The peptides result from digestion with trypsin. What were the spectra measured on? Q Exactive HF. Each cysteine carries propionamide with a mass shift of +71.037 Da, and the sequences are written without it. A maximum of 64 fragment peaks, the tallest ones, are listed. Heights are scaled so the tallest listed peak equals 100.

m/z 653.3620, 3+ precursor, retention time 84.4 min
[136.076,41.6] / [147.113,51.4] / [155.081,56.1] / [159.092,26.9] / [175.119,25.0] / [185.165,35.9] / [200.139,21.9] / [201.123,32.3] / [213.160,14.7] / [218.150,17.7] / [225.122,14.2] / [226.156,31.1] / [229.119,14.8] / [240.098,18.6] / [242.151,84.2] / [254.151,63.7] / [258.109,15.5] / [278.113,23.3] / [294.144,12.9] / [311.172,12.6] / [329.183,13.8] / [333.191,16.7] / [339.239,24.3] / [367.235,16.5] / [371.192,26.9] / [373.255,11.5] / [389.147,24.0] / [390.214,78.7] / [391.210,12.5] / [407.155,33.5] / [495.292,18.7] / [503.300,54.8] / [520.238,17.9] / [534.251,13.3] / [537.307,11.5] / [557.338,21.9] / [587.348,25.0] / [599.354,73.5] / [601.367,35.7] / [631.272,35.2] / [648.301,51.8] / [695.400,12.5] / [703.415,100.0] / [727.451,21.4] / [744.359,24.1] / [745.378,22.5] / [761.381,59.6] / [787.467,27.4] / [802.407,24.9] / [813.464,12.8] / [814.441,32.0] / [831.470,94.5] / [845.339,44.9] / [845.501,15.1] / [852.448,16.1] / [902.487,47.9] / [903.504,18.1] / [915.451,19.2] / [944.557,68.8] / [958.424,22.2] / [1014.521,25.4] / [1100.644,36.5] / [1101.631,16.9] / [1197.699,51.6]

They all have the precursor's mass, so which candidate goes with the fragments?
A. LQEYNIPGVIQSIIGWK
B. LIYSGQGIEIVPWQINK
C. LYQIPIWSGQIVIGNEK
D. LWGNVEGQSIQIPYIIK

Candidate A: LQEYNIPGVIQSIIGWK. The counts of b and y ions that match are 17 for A, 1 for B, 1 for C and 1 for D.

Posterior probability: 0.99
Annotation: 703.415 y6+, 831.470 y7+, 242.151 b2+, 390.214 y3+, 599.354 y11++, 944.557 y8+, 254.151 internal PGV, 761.381 b6+, 155.081 internal PG, 503.300 y4+, 648.301 b5+, 1197.699 y11+, 147.113 y1+, 136.076 imm. Y, 1100.644 y10+, 185.165 internal VI-CO, 631.272 b5-NH3+, 407.155 internal EYN, 201.123 internal SI, 814.441 y7-NH3+, 159.092 imm. W, 371.192 b3+, 1014.521 b9+, 744.359 b6-NH3+, 389.147 internal EYN-H2O, 278.113 internal YN, 915.451 b8+, 495.292 internal PGVIQ, 240.098 internal QE-H2O, 520.238 internal EYNI, 333.191 y2+, 367.235 internal IPGV, 258.109 internal QE, 213.160 internal VI, 225.122 b2-NH3+, 329.183 internal IQS, 534.251 b4+, 813.464 y7-H2O+, 311.172 internal IQS-H2O
Probable second peptide in the scan: GHYTEGAELVDSVLDVVR (3+), giving 175.119 y1+, 373.255 y3+, 601.367 y5+, 787.467 y7+, 845.339 b8+, 958.424 b9+